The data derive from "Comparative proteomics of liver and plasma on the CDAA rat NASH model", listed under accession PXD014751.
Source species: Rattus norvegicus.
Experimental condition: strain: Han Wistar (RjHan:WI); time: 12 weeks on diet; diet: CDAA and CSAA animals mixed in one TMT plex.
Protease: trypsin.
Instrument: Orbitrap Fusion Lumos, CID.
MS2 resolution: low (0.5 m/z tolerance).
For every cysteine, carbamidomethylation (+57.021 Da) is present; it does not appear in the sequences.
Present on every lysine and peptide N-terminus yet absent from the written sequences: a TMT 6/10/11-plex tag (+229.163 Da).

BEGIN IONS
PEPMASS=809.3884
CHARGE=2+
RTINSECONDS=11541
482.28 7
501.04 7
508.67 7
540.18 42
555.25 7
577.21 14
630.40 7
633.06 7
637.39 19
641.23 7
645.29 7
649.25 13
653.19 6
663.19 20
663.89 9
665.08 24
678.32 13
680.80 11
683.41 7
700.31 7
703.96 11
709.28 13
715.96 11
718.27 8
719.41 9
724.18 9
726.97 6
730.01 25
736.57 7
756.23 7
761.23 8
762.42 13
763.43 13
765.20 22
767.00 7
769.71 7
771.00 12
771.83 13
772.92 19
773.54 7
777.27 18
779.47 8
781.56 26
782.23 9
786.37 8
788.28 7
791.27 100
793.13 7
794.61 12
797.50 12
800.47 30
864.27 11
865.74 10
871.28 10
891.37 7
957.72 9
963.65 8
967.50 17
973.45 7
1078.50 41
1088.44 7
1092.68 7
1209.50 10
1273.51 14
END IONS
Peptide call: DYEQVVDMFSR
Match probability: 0.98
Mods: only the fixed ones
Formula: C68[13C]4H109N16[15N]O23S
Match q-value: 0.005
From protein: N-acetyltransferase 8 (Nat8, Q9QXT3)
Species: Rattus norvegicus
Residues the ladder does not order: Y2-Q4, V6-D7, F9-R11
Explained peaks: y4+ at 540.18, b7+ at 1078.50, precursor-H2O++ at 800.47, b4+ at 765.20, b3+ or y10++ at 637.39, y10+ at 1273.51, b5+ at 864.27, b8+ at 1209.50